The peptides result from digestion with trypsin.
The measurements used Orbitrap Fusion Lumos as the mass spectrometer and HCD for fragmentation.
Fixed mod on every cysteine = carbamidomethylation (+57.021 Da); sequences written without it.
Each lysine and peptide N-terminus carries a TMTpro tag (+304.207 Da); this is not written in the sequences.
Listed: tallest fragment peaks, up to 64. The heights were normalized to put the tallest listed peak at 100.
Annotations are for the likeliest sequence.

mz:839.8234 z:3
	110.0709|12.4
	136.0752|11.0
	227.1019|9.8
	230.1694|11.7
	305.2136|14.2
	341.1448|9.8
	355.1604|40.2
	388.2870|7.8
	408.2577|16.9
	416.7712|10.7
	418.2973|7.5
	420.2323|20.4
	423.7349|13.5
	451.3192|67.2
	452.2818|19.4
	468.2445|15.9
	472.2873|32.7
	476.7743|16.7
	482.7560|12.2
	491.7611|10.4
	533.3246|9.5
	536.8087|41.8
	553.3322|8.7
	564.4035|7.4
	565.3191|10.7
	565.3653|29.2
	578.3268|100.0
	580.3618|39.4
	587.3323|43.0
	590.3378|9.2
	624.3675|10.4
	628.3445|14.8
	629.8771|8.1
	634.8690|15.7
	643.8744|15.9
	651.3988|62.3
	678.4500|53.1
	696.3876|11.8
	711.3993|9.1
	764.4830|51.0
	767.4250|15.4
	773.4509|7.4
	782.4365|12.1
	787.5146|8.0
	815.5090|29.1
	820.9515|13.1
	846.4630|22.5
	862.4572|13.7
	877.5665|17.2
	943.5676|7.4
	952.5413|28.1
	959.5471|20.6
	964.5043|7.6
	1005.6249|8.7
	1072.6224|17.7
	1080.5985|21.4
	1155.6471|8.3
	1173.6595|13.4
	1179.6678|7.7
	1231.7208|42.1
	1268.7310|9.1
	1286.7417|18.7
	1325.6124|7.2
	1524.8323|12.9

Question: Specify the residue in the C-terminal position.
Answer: Lysine, symbol K.

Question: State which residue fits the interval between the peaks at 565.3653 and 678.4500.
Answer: Subtraction gives 113.0847, which matches the residue mass of leucine or isoleucine (L/I) (113.0841).

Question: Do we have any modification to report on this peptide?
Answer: Negative.

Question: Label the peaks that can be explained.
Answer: 451.3192 [y1], 580.3618 [y2], 651.3988 [y3], 764.4830 [y4], 877.5665 [y5], 1005.6249 [y6], 1231.7208 [y8], 452.2818 [b1], 565.3653 [b2], 678.4500 [b3], 815.5090 [b4], 408.2577 [b4^2], 943.5676 [b5], 472.2873 [b5^2], 536.8087 [b6^2], 1173.6595 [b7], 587.3323 [b7^2], 1286.7417 [b8], 643.8744 [b8^2], 820.9515 [b11^2], 1155.6471 [b7-18], 578.3268 [b7-18^2], 1268.7310 [b8-18], 634.8690 [b8-18^2], 787.5146 [a4], 227.1019 [internal-PE], 355.1604 [internal-PEQ], 468.2445 [internal-LPEQ], 110.0709 [H immonium], 305.2136 [intact tag]

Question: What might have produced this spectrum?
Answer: FLLHQETLPEQLLAEK (confidence 99%)

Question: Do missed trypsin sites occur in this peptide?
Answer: Missed cleavages: none.

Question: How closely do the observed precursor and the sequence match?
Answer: The expected m/z is 839.8239, making the error -0.6 ppm.

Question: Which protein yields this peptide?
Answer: Nuclear pore complex protein Nup133 (NUP133, Q8WUM0), residues 1001 to 1016.